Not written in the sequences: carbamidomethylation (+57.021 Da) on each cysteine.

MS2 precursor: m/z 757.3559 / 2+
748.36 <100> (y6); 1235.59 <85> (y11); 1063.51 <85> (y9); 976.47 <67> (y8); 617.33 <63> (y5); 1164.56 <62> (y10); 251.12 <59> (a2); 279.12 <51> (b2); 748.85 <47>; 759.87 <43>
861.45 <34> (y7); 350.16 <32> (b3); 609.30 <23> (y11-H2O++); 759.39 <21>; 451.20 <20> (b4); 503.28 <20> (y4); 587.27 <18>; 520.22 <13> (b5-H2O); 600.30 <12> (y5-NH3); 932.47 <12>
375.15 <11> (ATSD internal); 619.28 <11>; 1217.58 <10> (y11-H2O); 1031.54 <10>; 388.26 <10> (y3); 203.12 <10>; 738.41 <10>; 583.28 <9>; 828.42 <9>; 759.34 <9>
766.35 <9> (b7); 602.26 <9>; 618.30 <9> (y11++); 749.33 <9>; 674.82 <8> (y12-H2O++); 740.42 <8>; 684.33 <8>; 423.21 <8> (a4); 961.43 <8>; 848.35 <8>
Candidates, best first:
1. FMATSDLMNDLQK | 99%
Calculated monoisotopic mass: 1512.6953 Da | Precursor mass error: +1.3 ppm | Bond coverage: 9 of 12 | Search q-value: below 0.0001 | Observed mass: 1512.697 Da | Order not shown by the fragments: F1-M2, L11-K13

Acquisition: Sample organism: Adineta vaga. The sample: material: whole animal soluble protein extract. Proteins were subjected to digestion with trypsin. Run on timsTOF Pro.